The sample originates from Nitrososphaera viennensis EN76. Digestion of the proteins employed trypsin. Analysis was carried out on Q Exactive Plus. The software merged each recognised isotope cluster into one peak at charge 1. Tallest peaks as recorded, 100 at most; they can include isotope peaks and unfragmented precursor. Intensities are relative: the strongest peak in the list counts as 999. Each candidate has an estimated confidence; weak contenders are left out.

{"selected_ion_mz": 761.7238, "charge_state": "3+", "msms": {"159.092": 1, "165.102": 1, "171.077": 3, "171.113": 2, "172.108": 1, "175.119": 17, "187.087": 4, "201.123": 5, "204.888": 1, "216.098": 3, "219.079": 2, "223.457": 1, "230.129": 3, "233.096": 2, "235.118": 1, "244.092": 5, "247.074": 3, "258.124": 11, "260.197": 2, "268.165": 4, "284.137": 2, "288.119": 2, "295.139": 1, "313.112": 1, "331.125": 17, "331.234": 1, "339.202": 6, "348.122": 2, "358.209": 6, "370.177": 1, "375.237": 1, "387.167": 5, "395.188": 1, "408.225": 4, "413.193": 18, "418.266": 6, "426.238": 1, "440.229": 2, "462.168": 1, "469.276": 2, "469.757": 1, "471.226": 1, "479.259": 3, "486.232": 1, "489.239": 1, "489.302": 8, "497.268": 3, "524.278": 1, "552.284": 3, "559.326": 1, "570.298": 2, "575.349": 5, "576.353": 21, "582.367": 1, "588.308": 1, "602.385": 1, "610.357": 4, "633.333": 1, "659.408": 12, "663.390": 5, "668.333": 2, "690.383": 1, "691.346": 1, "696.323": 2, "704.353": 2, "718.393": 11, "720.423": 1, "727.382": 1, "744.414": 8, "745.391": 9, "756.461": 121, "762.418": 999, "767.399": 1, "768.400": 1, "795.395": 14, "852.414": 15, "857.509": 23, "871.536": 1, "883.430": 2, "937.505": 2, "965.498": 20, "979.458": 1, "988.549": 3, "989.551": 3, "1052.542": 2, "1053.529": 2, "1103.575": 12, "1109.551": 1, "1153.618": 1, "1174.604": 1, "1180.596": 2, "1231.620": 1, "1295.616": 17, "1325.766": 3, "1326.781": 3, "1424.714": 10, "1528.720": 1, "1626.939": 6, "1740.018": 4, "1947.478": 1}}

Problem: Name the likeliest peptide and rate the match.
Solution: FQHPWVGISGADMTPGLASALK
Match probability: 99%
Alternative assignments: -

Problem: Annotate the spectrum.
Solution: 260.197 y2, 331.234 y3, 418.266 y4, 489.302 y5, 602.385 y6, 659.408 y7, 756.461 y8, 857.509 y9, 988.549 y10, 1103.575 y11, 1174.604 y12, 413.193 b3, 696.323 b5, 795.395 b6, 852.414 b7, 965.498 b8, 1109.551 b10, 1180.596 b11, 1295.616 b12, 201.123 y4-NH3++, 258.124 b2-H2O, 668.333 a5, 767.399 a6, 937.505 a8, 171.113 int(GI), 216.098 int(SGA), 219.079 int(DM-CO), 233.096 int(MT), 235.118 int(HP), 244.092 int(GAD), 247.074 int(DM), 268.165 int(PGL), 284.137 int(PW), 331.125 int(SGAD), 339.202 int(PGLA), 348.122 int(DMT), 387.167 int(MTPG), 426.238 int(PGLAS), 440.229 int(PWVG), 497.268 int(PGLASA), 159.092 immonium W, 989.551 y10 iso1